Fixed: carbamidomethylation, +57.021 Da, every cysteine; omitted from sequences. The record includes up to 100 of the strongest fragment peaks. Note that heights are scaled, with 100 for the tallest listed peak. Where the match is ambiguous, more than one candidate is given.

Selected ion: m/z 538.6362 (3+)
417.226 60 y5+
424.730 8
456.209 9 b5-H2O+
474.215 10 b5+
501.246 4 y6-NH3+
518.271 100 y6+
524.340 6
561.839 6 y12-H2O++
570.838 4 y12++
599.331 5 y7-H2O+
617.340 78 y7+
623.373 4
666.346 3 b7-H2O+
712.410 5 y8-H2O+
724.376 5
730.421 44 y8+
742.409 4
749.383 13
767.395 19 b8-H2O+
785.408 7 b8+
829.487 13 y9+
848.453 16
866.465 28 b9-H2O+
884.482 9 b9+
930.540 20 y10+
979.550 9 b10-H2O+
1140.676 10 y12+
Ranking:
#1 AATTEPLTVLVTGAGGR: 0.90
Formula: C69H120N20O24
Mass error: +5.2 ppm
Share of listed intensity explained: 89%
Backbone bonds with an ion: 7 of 16
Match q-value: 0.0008
Neutral mass: 1612.887 Da

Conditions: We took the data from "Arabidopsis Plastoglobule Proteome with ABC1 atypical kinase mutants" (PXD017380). Organism(s): Arabidopsis thaliana. Sample conditions: strain: Col-0; time: 2.5 weeks growth; medium: soil, 16 hour photoperiod. The protease here was trypsin. Measurements were performed with Q Exactive as the instrument.